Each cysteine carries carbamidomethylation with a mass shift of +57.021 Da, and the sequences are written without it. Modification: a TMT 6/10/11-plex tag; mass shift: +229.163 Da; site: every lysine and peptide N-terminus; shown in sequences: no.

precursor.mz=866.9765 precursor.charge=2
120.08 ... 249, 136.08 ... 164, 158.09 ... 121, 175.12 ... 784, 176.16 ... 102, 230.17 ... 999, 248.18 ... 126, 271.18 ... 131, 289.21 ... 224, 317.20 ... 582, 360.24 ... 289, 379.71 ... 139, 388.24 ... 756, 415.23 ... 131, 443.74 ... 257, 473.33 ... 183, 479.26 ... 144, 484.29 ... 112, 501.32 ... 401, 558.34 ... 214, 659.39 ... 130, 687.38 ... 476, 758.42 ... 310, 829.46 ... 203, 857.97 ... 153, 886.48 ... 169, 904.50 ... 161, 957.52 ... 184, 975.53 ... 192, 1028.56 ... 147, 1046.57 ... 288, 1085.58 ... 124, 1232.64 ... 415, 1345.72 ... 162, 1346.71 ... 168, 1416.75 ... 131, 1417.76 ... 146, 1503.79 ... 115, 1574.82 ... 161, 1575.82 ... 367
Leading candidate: SALGEAAGAAGFNVLR
Estimated confidence: 0.99
Molecular formula: C73[13C]4H126N21[15N]O23
Precursor mass error: -5.0 ppm
Share of listed intensity explained: 83%
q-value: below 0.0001
Organism: Mus musculus
Measured neutral mass: 1731.938 Da
Residues whose order the peaks leave open: N13-L15
Annotated peaks: 175.12 y1 | 904.50 y9 | 975.53 y10 | 1046.57 y11 | 1345.72 y14 | 1416.75 y15 | 317.20 b1 | 388.24 b2 | 501.32 b3 | 558.34 b4 | 687.38 b5 | 758.42 b6 | 829.46 b7 | 886.48 b8 | 957.52 b9 | 1028.56 b10 | 1085.58 b11 | 1232.64 b12 | 158.09 y1-NH3 | 271.18 y2-NH3 | 484.29 y4-NH3 | 289.21 a1 | 360.24 a2 | 473.33 a3 | 659.39 a5 | 857.97 prec-H2O^2+ | 120.08 F immonium | 230.17 cleaved tag | 1346.71 y14 isotope | 1417.76 y15 isotope

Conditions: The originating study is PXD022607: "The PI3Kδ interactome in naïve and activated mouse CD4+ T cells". The biological material was derived from Mus musculus. Affinity purification of biotin-tagged PI3K p110δ from primary mouse CD4+ T cells, compared with control purifications from BirA-only mice, identifies the p110δ interactome. Purifications from unstimulated and TCR-stimulated cells were compared, and the interactome of naïve CD4+ T cells was compared with that of IL-2-expanded T cell blasts. Three independent experiments were TMT10plex-labelled and pooled. The digest was prepared with trypsin. Mass spectrometer Q Exactive Plus, fragmentation HCD.